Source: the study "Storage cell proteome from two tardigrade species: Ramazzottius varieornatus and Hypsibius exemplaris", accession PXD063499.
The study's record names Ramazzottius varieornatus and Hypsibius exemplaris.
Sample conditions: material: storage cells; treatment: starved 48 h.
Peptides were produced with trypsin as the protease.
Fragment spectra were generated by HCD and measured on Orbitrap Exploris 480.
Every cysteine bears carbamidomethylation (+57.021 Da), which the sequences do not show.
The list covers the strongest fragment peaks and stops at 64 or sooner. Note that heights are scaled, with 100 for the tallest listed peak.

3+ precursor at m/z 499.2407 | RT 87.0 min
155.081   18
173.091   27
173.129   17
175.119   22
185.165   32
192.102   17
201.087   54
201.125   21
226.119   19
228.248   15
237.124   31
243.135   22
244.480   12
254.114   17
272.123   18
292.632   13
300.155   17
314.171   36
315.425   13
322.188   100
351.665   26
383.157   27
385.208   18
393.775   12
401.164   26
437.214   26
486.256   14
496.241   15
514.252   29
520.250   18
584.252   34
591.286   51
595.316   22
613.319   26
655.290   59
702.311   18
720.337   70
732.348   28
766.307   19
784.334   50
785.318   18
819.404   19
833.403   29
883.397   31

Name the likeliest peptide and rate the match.
1) EAAELVVEAM[Oxidation]DFR, 0.99

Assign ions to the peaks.
y2 (322.188) | y6-CH4SO (720.337) | y5 (655.290) | b2 (201.087) | y5-CH4SO (591.286) | y6 (784.334) | int AEL (314.171) | y4 (584.252) | y7 (883.397) | b5 (514.252) | a2 (173.091) | b4-H2O (383.157) | b4 (401.164) | b6 (613.319) | y3 (437.214) | y1 (175.119) | b6-H2O (595.316) | int EL (243.135) | y7-CH4SO (819.404) | b3 (272.123) | y4-CH4SO (520.250) | int AAEL (385.208) | int VEA (300.155) | b3-H2O (254.114) | b5-H2O (496.241) | a5 (486.256) | y4^2+ (292.632)